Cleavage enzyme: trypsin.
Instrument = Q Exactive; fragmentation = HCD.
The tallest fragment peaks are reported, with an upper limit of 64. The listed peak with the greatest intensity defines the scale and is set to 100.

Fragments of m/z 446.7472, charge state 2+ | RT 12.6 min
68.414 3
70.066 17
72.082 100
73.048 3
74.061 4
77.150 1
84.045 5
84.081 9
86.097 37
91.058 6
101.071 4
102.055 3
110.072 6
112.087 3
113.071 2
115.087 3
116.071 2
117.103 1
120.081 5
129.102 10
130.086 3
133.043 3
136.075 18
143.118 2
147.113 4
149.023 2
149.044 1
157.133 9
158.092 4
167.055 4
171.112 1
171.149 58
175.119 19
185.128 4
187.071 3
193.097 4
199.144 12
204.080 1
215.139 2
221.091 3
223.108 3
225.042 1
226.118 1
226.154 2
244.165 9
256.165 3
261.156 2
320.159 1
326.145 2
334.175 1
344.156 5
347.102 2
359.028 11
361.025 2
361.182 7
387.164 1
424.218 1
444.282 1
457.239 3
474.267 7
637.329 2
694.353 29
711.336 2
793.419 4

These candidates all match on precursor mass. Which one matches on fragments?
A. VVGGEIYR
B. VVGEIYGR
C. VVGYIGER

Candidate C.

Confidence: 99%
Fragment annotation:
72.082: Imm-V
171.149: a2
86.097: Imm-L/I
694.353: y6
175.119: y1
136.075: Imm-Y
199.144: b2
361.182: y3
474.267: y4
344.156: y3-NH3
84.045: Imm-E-H2O
793.419: y7
158.092: y1-NH3
193.097: internal GY-CO
256.165: b3
102.055: Imm-E
221.091: internal GY
112.087: Imm-R-NH3
457.239: y4-NH3
187.071: internal GE
637.329: y5
143.118: internal IG-CO
334.175: internal GYI
171.112: internal IG
320.159: internal VGY